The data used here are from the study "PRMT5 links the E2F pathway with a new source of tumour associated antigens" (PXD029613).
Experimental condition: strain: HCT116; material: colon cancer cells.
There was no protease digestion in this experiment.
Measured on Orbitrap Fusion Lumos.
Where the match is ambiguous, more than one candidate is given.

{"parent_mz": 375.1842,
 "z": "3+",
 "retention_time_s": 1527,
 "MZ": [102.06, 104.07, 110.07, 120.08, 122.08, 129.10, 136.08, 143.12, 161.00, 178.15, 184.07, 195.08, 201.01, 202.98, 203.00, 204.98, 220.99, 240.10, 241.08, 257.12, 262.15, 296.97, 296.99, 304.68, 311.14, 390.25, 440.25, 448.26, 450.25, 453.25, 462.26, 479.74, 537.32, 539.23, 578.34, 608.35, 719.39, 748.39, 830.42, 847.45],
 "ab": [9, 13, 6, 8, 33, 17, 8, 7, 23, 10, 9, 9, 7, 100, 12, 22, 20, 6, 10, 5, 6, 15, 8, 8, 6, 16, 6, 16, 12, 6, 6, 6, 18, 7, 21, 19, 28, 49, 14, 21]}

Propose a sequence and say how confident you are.
#1 EEEQAFKRS 0.99

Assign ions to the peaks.
102.06 [a1]; 120.08 [imm. F]; 241.08 [b2-H2O]; 262.15 [y2]; 304.68 [y5²⁺]; 390.25 [y3]; 537.32 [y4]; 608.35 [y5]; 719.39 [y6-NH3]; 847.45 [y7-H2O]

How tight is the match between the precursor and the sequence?
Using the theoretical m/z of 375.1841, one obtains an error of +0.2 ppm.

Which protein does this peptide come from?
Heterogeneous nuclear ribonucleoprotein K (HNRNPK, P61978), residues 28 to 36.